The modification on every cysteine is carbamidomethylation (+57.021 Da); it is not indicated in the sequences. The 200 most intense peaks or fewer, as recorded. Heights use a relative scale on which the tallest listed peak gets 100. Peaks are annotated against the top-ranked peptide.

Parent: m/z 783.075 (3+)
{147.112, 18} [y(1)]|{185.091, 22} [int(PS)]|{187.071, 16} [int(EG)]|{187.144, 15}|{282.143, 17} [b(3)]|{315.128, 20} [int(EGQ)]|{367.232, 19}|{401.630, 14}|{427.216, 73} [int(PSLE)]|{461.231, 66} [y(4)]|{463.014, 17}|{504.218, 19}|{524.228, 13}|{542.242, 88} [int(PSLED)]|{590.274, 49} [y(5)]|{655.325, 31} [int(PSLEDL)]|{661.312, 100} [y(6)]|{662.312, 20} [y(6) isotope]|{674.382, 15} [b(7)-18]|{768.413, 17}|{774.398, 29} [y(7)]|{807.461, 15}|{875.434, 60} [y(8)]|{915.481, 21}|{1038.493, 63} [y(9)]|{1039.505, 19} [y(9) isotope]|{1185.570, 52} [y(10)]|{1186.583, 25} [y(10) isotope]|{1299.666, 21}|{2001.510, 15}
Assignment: [Gln->pyro-Glu]-QGLLPSLEDLLFYTIAEGQEK
How sure: probable
Bond coverage: 9 of 20 | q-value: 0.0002 | Neutral mass: 2346.203 Da

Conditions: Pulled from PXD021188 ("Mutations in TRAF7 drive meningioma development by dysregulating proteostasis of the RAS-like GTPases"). Material from Homo sapiens was analysed. Recorded for this sample: material: primary meningeal cells; extract: tryptic digest, total proteome. Peptides were generated by digestion with trypsin. Spectrometer: Q Exactive HF.